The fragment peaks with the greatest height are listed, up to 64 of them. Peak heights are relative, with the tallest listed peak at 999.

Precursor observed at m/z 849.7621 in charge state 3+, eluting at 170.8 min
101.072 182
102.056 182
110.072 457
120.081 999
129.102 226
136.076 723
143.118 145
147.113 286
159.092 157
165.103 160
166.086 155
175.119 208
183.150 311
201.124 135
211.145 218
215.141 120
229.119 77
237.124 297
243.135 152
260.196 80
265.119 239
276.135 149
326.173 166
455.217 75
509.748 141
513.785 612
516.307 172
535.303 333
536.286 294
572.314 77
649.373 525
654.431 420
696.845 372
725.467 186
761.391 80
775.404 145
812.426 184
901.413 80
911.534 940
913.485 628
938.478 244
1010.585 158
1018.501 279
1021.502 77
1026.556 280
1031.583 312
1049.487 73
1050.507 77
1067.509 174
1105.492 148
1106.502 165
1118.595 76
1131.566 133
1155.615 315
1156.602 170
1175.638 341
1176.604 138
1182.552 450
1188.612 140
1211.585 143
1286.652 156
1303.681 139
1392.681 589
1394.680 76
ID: HGLEVIYTIEPIDEYC[Carbamidomethyl]VQQLK [0.99]
Modified residues: carbamidomethylation on C16
Chemical formula: C115H179N27O36S
Monoisotopic mass: 2546.2727 Da
Mass error: -3.2 ppm
Explained intensity: 56%
Protein's organism: Homo sapiens
Measured neutral mass: 2546.264 Da
Order not shown by the fragments: H1-V5, P11-I12, C16-V17
Assignments:
ion	m/z
y1	147.11
y2	260.20
y4	516.31
y6	775.40
y7	938.48
y8	1067.51
y9	1182.55
y11	1392.68
y11^2	696.85
b5	536.29
b6	649.37
b7	812.43
b8	913.49
b9	1026.56
b9^2	513.79
b10	1155.62
y1-H2O	129.10
y8-NH3	1050.51
internal PI-CO	183.15
internal EV-CO	201.12
internal PI	211.15
internal TI	215.14
internal EV	229.12
internal YT-CO	237.12
internal LE	243.14
internal YT	265.12
internal PID	326.17
internal EPID	455.22
Imm-Q	101.07
Imm-E	102.06
Imm-H	110.07
Imm-Y	136.08

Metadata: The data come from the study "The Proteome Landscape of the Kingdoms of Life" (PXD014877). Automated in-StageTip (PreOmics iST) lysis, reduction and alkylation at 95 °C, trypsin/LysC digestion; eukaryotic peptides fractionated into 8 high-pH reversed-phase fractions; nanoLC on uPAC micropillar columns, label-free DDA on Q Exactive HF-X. The sample: organism: Gallus gallus; fraction: high-pH fraction 7. Enzyme used for proteolysis: trypsin. Peptide fragmentation: HCD.